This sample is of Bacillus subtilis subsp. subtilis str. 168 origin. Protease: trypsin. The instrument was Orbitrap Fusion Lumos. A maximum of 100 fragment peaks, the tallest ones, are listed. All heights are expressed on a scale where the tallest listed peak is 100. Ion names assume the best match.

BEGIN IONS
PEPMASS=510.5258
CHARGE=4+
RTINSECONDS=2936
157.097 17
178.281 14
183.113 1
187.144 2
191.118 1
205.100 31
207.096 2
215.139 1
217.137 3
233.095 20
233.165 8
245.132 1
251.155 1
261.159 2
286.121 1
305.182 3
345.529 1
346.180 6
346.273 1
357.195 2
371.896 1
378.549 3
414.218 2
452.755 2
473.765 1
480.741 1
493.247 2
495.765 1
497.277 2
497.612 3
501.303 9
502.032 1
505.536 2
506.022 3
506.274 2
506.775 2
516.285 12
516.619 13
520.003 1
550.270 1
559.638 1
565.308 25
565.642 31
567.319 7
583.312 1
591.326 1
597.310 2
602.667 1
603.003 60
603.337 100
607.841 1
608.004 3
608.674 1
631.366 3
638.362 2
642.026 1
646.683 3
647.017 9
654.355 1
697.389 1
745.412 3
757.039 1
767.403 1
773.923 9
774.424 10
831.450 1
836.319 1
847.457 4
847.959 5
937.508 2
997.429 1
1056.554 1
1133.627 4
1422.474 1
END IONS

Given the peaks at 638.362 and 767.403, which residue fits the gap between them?
The two peaks differ by 129.041; this matches glutamate (E), residue mass 129.043.

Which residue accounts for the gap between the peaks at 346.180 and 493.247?
That is a gap of 147.067, so it matches phenylalanine (F) (residue mass 147.068).

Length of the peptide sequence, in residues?
19 residues in total.

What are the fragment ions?
y17(3+) isotope at 603.337, y17(3+) at 603.003, y16(3+) isotope at 565.642, a2 at 205.100, y16(3+) at 565.308, b2 at 233.095, int. VG at 157.097, y15(3+) isotope at 516.619, y15(3+) at 516.285, y15(2+) isotope at 774.424, y5 at 501.303, y15(2+) at 773.923, int. LF-CO at 233.165, y11(2+) at 567.319, b3 at 346.180, y16(2+) isotope at 847.959, y16(2+) at 847.457, y11 at 1133.627, y18(3+) at 646.683, precursor-H2O(4+) at 506.022, y14(3+) isotope at 497.612, y11(3+) at 378.549, y14(2+) at 745.412, y12(2+) at 631.366, int. ML-CO at 217.137, y3 at 305.182, int. LF at 261.159, y14(3+) at 497.277, int. PMK at 357.195, precursor-NH3(4+) at 506.274, y9 at 937.508, y6 at 638.362, b4 at 493.247, int. GPMK at 414.218, y5(2+) at 251.155, b5 at 550.270, y7 at 767.403, int. GPM at 286.121, int. ML at 245.132

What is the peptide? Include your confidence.
TMLFGPMKPVGLEHPVTGK
Chance of being right: 0.99

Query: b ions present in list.
b2, b3, b4 and b5.

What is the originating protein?
Methylenetetrahydrofolate--tRNA-(uracil-5-)-methyltransferase TrmFO (trmFO, P39815), residues 239 to 257.